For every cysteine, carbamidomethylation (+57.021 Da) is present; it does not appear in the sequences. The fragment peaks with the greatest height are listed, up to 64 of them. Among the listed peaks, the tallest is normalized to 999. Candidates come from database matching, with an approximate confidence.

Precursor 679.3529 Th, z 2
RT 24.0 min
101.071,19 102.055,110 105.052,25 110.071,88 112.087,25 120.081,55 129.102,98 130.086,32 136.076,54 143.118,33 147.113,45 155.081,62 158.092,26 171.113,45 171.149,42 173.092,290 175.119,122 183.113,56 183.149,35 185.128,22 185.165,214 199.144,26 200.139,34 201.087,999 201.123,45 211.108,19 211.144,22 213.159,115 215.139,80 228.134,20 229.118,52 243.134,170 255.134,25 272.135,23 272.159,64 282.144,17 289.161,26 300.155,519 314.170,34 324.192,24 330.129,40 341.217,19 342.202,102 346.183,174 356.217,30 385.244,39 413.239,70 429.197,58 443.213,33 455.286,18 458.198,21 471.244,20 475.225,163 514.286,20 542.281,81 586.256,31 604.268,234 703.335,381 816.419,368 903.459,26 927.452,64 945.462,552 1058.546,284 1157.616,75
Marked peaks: y1 = 175.119 | y2 = 289.161 | y3 = 346.183 | y4 = 475.225 | y5 = 604.268 | y6 = 703.335 | y7 = 816.419 | y8 = 945.462 | y9 = 1058.546 | y10 = 1157.616 | b2 = 201.087 | b3 = 300.155 | b4 = 413.239 | b5 = 542.281 | y1-NH3 = 158.092 | y2-NH3 = 272.135 | y4-NH3 = 458.198 | y5-H2O = 586.256 | y8-H2O = 927.452 | b3-H2O = 282.144 | a2 = 173.092 | a3 = 272.159 | a4 = 385.244 | a5 = 514.286 | int VI-CO = 185.165 | int EV-CO = 201.123 | int EV-H2O = 211.108 | int VI = 213.159 | int IE-CO = 215.139 | int EV = 229.118 | int IE = 243.134 | int EVI-H2O = 324.192 | int EVI = 342.202 | int IEI = 356.217 | int VIEI = 455.286 | int EVIE = 471.244 | imm(E) = 102.055 | imm(R-NH3) = 112.087
Hits:
#1 AEVIEIVEEGNR (0.99)
Elemental formula: C57H96N16O22
Calculated monoisotopic mass: 1356.6885 Da
Matched intensity: 84%
Bonds covered: 10 of 11
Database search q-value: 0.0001
From protein: S-adenosylmethionine:tRNA ribosyltransferase-isomerase (queA, A3DE14)
Protein positions: 117-128
Species: Acetivibrio thermocellus
Neutral mass: 1356.691 Da

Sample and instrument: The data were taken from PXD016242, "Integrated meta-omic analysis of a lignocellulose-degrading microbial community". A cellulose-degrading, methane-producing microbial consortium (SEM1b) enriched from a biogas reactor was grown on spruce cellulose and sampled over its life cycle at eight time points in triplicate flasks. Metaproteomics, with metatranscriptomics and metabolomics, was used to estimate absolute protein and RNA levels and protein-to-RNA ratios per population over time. Enzyme used for proteolysis: trypsin. Measured on Q Exactive (HCD).